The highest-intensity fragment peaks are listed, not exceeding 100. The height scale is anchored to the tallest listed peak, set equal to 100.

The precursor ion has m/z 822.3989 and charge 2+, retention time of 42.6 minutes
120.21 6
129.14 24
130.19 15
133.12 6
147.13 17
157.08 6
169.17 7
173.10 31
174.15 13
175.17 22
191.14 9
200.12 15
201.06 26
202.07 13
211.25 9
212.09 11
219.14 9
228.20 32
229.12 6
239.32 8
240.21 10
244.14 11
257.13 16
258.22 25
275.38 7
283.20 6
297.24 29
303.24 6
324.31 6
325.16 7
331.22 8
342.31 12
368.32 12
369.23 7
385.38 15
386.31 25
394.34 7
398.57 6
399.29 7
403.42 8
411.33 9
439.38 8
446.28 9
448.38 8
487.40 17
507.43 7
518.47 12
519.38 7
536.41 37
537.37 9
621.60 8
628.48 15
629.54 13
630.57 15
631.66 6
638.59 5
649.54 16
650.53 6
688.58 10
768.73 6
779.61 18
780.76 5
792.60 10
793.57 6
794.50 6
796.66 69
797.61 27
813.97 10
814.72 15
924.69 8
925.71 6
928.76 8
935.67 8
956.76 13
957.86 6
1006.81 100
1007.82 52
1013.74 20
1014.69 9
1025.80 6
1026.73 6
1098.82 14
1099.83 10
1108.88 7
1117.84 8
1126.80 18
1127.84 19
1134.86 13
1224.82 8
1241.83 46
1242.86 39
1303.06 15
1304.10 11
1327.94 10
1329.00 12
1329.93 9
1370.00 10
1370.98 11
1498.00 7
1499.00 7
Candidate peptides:
  RTYDLFC(+57.02)GLDQQK: 99%
Theoretical neutral mass: 1642.7773 Da; Precursor mass error: +3.6 ppm; Explained intensity: 37%; Bond coverage: 9 of 12; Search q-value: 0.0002; Order taken from the database: R1-D4
Peak identities:
  147.13 y1
  275.38 y2
  688.58 y6
  536.41 b4
  649.54 b5
  796.66 b6
  956.76 b7
  1013.74 b8
  1126.80 b9
  1241.83 b10
  1498.00 b12
  385.38 y3-H2O
  240.21 b2-H2O
  779.61 b6-NH3
  1224.82 b10-NH3
  768.73 a6
  928.76 a7
  129.14 a1 or y1-H2O
  258.22 b2 or y2-NH3
  403.42 y3 or b3-H2O
  518.47 y4 or b4-H2O
  621.60 a5 or b10^2
  120.21 imm. F
  537.37 b4 isotope
  650.53 b5 isotope
  780.76 b6-NH3 isotope
  797.61 b6 isotope
  957.86 b7 isotope
  1014.69 b8 isotope
  1242.86 b10 isotope
  1499.00 b12 isotope

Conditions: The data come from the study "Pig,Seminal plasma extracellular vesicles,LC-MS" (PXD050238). organism=Sus scrofa domesticus. Recorded for this sample: strain: Yorkshire; material: seminal plasma extracellular vesicles; extract: ultracentrifugation-isolated vesicles, urea lysis, FASP trypsin digest. The proteins underwent trypsin digestion. How were the spectra acquired? On Orbitrap Fusion, using HCD. Expect fragment mass errors of up to 0.5 m/z.